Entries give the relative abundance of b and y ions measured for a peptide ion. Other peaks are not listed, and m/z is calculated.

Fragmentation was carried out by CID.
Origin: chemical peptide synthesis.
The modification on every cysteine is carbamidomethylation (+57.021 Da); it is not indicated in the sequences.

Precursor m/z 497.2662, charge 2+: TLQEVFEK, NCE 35
215.139 -> I=28 (b2+)
276.155 -> I=3 (y2+)
343.198 -> I=4 (b3+)
390.200 -> I=23 (y6++)
423.224 -> I=13 (y3+)
446.742 -> I=6 (y7++)
472.240 -> I=4 (b4+)
522.292 -> I=6 (y4+)
571.309 -> I=4 (b5+)
651.335 -> I=23 (y5+)
718.377 -> I=2 (b6+)
779.393 -> I=100 (y6+)
847.420 -> I=3 (b7+)

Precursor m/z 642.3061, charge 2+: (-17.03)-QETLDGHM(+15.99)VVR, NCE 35
241.082 -> I=2 (b2+)
274.187 -> I=17 (y2+)
329.179 -> I=3 (y5++)
342.130 -> I=29 (b3+)
357.689 -> I=24 (y6++)
373.256 -> I=30 (y3+)
415.203 -> I=22 (y7++)
455.214 -> I=15 (b4+)
456.182 -> I=36 (b8++)
471.745 -> I=18 (y8++)
505.716 -> I=1 (b9++)
520.291 -> I=46 (y4+)
522.269 -> I=42 (y9++)
570.241 -> I=10 (b5+)
627.262 -> I=5 (b6+)
657.350 -> I=26 (y5+)
714.372 -> I=100 (y6+)
764.321 -> I=43 (b7+)
829.398 -> I=84 (y7+)
911.356 -> I=21 (b8+)
942.483 -> I=4 (y8+)
1010.425 -> I=21 (b9+)
1043.530 -> I=2 (y9+)
1109.493 -> I=41 (b10+)

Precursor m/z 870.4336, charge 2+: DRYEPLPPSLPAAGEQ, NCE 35
404.178 -> I=2 (y4+)
564.241 -> I=8 (b4+)
572.267 -> I=29 (y6+)
685.352 -> I=6 (y7+)
704.367 -> I=2 (b13++)
732.878 -> I=2 (b14++)
774.378 -> I=100 (b6+)
797.399 -> I=18 (b15++)
812.920 -> I=1 (y15++)
966.489 -> I=91 (y10+)
968.484 -> I=2 (b8+)
1055.516 -> I=6 (b9+)
1168.600 -> I=38 (b10+)
1176.626 -> I=8 (y12+)
1336.690 -> I=4 (b12+)
1407.727 -> I=5 (b13+)
1464.748 -> I=1 (b14+)
1593.791 -> I=3 (b15+)

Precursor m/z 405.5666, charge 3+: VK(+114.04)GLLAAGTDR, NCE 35
175.119 -> I=2 (y1+)
224.611 -> I=1 (y4++)
260.130 -> I=22 (y5++)
290.146 -> I=3 (y2+)
295.648 -> I=17 (y6++)
313.205 -> I=6 (b5++)
342.214 -> I=1 (b2+)
348.724 -> I=45 (b6++)
352.190 -> I=2 (y7++)
384.242 -> I=100 (b7++)
391.194 -> I=12 (y3+)
399.235 -> I=26 (b3+)
412.753 -> I=2 (b8++)
437.243 -> I=1 (y9++)
448.215 -> I=64 (y4+)
463.277 -> I=2 (b9++)
512.319 -> I=4 (b4+)
519.252 -> I=19 (y5+)
520.790 -> I=3 (b10++)
558.312 -> I=1 (y10++)
590.289 -> I=3 (y6+)
625.403 -> I=16 (b5+)
696.440 -> I=27 (b6+)
767.477 -> I=1 (b7+)

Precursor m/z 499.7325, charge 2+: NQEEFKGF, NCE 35
166.086 -> I=8 (y1+)
223.108 -> I=21 (y2+)
243.109 -> I=49 (b2+)
249.639 -> I=2 (y4++)
314.160 -> I=1 (y5++)
351.203 -> I=22 (y3+)
372.151 -> I=14 (b3+)
378.682 -> I=2 (y6++)
388.682 -> I=4 (b6++)
417.193 -> I=3 (b7++)
442.711 -> I=19 (y7++)
627.314 -> I=41 (y5+)
648.262 -> I=13 (b5+)
756.356 -> I=100 (y6+)
776.357 -> I=16 (b6+)
833.379 -> I=10 (b7+)

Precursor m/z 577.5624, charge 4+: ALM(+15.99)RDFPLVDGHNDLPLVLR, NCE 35
185.128 -> I=1 (b2+)
288.203 -> I=3 (y2+)
299.208 -> I=42 (y5++)
375.684 -> I=11 (b6++)
387.271 -> I=17 (y3+)
424.210 -> I=14 (b7++)
449.917 -> I=2 (y12+++)
456.896 -> I=1 (b12+++)
480.752 -> I=27 (b8++)
494.910 -> I=2 (b13+++)
500.355 -> I=17 (y4+)
519.963 -> I=62 (y14+++)
530.286 -> I=13 (b9++)
533.252 -> I=32 (b14+++)
538.814 -> I=2 (y9++)
567.325 -> I=10 (y10++)
568.986 -> I=10 (y15+++)
587.800 -> I=1 (b10++)
597.408 -> I=52 (y5+)
603.292 -> I=10 (b5+)
616.311 -> I=2 (b11++)
624.838 -> I=16 (y11++)
640.993 -> I=2 (b17+++)
659.362 -> I=3 (y17+++)
674.016 -> I=2 (b18+++)
674.373 -> I=29 (y12++)
684.840 -> I=1 (b12++)
708.374 -> I=18 (y18+++)
710.492 -> I=3 (y6+)
711.710 -> I=2 (b19+++)
730.915 -> I=21 (y13++)
741.862 -> I=1 (b13++)
746.068 -> I=4 (y19+++)
750.360 -> I=17 (b6+)
779.441 -> I=33 (y14++)
799.375 -> I=78 (b14++)
847.413 -> I=4 (b7+)
855.917 -> I=100 (b15++)
960.497 -> I=4 (b8+)

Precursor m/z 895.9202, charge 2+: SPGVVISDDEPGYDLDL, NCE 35
341.182 -> I=3 (b4+)
360.213 -> I=3 (y3+)
440.250 -> I=5 (b5+)
475.240 -> I=11 (y4+)
553.334 -> I=11 (b6+)
638.303 -> I=2 (y5+)
640.366 -> I=3 (b7+)
695.325 -> I=3 (y6+)
755.393 -> I=5 (b8+)
792.377 -> I=78 (y7+)
870.420 -> I=8 (b9+)
921.420 -> I=4 (y8+)
999.463 -> I=100 (b10+)
1036.447 -> I=2 (y9+)
1096.516 -> I=2 (b11+)
1151.474 -> I=4 (y10+)
1153.537 -> I=3 (b12+)
1238.506 -> I=14 (y11+)
1316.600 -> I=36 (b13+)
1351.590 -> I=4 (y12+)
1431.627 -> I=13 (b14+)
1450.658 -> I=5 (y13+)
1544.712 -> I=7 (b15+)
1659.738 -> I=2 (b16+)

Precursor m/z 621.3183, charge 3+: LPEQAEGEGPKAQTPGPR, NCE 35
211.144 -> I=9 (b2+)
426.246 -> I=14 (y4+)
468.245 -> I=5 (b4+)
476.272 -> I=9 (y9++)
527.294 -> I=9 (y5+)
539.282 -> I=9 (b5+)
597.815 -> I=50 (y12++)
604.301 -> I=5 (b12++)
655.352 -> I=9 (y6+)
662.336 -> I=36 (y13++)
668.325 -> I=9 (b6+)
697.855 -> I=91 (y14++)
726.389 -> I=9 (y7+)
761.884 -> I=45 (y15++)
826.405 -> I=100 (y16++)
854.389 -> I=18 (b8+)
874.932 -> I=68 (y17++)

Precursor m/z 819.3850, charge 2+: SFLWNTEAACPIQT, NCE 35
235.108 -> I=1 (b2+)
248.124 -> I=5 (y2+)
348.192 -> I=4 (b3+)
458.261 -> I=63 (y4+)
534.271 -> I=12 (b4+)
618.292 -> I=80 (y5+)
648.314 -> I=8 (b5+)
689.329 -> I=18 (y6+)
749.362 -> I=8 (b6+)
760.366 -> I=53 (y7+)
878.404 -> I=27 (b7+)
889.408 -> I=10 (y8+)
949.441 -> I=15 (b8+)
990.456 -> I=13 (y9+)
1020.479 -> I=69 (b9+)
1104.499 -> I=21 (y10+)
1180.509 -> I=100 (b10+)
1277.562 -> I=1 (b11+)
1290.578 -> I=10 (y11+)
1390.646 -> I=19 (b12+)